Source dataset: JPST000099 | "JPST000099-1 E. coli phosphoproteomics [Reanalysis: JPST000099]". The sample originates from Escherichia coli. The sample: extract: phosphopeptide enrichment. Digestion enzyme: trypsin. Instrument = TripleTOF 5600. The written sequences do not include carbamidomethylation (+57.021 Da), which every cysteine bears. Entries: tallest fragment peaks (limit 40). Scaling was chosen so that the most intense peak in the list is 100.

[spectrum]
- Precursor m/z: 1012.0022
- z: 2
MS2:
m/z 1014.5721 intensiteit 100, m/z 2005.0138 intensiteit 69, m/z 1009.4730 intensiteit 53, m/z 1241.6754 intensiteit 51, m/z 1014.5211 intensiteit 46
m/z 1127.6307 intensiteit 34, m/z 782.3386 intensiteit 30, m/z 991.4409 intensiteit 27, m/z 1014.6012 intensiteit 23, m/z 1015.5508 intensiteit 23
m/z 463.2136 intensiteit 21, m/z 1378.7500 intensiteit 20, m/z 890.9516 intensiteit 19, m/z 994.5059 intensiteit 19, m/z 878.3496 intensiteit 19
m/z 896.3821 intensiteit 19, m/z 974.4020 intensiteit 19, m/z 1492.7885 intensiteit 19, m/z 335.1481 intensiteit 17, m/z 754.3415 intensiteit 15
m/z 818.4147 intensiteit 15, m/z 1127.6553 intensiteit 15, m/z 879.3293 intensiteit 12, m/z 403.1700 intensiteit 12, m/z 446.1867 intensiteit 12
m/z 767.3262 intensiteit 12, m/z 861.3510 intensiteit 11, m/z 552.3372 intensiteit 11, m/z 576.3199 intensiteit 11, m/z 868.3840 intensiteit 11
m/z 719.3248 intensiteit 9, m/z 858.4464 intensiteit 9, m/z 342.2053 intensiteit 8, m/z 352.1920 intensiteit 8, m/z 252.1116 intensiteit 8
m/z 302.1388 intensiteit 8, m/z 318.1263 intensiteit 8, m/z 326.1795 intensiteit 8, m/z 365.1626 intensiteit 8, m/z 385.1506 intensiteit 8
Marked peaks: 252.1116: internal-NH | 318.1263: y2-NH3 | 335.1481: y2 | 342.2053: internal-VEL | 385.1506: b3-H2O | 403.1700: b3 | 446.1867: y3-NH3 | 463.2136: y3 | 754.3415: a6 | 782.3386: b6 | 818.4147: y6 | 868.3840: a7 | 878.3496: b7-H2O | 879.3293: b7-NH3 | 890.9516: y14++ | 896.3821: b7 | 991.4409: b8-H2O | 1009.4730: b8 | 1014.5211: y8 | 1127.6307: y9 | 1241.6754: y10 | 1378.7500: y11 | 1492.7885: y12
Call: ELCQNHNIPVELIQCR
Conf.: 0.99
Modified residues: only the fixed ones; Error: +6.1 ppm; Explained intensity: 57%; Bonds covered: 10 of 15; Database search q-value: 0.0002; Protein: PTS system galactitol-specific EIIB component (gatB, P37188); Protein positions: 25-40; Neutral mass: 2021.990 Da; Residues whose order the peaks leave open: E1-L2, P9-V10, E11-I13, C15-R16